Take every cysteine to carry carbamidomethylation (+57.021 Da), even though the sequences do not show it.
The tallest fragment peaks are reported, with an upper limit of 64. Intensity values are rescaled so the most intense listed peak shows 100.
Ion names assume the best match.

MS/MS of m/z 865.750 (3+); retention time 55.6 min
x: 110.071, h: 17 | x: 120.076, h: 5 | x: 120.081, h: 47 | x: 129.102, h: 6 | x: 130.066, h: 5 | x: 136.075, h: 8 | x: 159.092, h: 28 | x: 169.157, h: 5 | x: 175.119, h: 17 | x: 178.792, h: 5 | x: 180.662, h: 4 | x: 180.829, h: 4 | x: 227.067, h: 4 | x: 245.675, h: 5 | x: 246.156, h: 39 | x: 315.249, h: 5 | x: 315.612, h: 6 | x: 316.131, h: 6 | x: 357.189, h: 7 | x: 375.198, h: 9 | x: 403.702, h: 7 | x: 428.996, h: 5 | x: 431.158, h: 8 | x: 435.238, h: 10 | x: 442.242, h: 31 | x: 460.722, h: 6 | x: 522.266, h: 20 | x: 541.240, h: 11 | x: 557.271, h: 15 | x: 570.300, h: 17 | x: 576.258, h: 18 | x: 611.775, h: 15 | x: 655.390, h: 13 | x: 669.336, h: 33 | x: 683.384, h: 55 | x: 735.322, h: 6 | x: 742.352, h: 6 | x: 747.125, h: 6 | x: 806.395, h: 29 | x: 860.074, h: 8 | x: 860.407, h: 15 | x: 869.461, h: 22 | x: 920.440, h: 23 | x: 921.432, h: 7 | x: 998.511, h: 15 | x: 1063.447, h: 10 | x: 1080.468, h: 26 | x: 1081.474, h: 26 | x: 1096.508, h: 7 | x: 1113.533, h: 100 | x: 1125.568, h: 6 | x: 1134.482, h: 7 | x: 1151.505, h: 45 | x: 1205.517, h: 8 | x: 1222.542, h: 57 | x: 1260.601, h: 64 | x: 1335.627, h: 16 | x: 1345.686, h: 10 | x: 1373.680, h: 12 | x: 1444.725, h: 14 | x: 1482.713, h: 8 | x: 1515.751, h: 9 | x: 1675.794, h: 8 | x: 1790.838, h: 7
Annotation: y1 at 175.119, y2 at 246.156, y3 at 375.198, y4 at 522.266, y5 at 669.336, y6 at 806.395, y6^2+ at 403.702, y7 at 920.440, y7^2+ at 460.722, y8 at 1080.468, y9 at 1151.505, y9^2+ at 576.258, y10 at 1222.542, y10^2+ at 611.775, y11 at 1335.627, b4 at 442.242, b5 at 570.300, b6 at 683.384, b7 at 869.461, b7^2+ at 435.238, b8 at 998.511, b9 at 1113.533, b9^2+ at 557.271, b10 at 1260.601, b11 at 1373.680, b12 at 1444.725, b13 at 1515.751, b14 at 1675.794, y3-H2O at 357.189, y8-NH3 at 1063.447, y9-NH3 at 1134.482, y10-NH3 at 1205.517, b9-NH3 at 1096.508, a6 at 655.390, a11 at 1345.686, precursor-NH3^3+ at 860.074, internal WE at 316.131, internal WED at 431.158, Imm-H at 110.071, Imm-F at 120.081, Imm-W at 159.092, precursor-NH3^3+ 13C at 860.407, y8 13C at 1081.474
Candidate: RLGDQLWEDFLAACNHFFEAR
Confidence: 0.90
Runners-up: none found
Modified residues: only the fixed ones | Molecular formula: C117H167N33O33S | Share of listed intensity explained: 88% | Backbone bonds with an ion: 17 of 20 | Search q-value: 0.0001

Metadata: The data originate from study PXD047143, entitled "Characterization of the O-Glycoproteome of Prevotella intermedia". The specimen is from Prevotella intermedia ATCC 25611 = DSM 20706. Experimental condition: strain: ATCC 25611. The protease here was trypsin. Run on Orbitrap Fusion Lumos.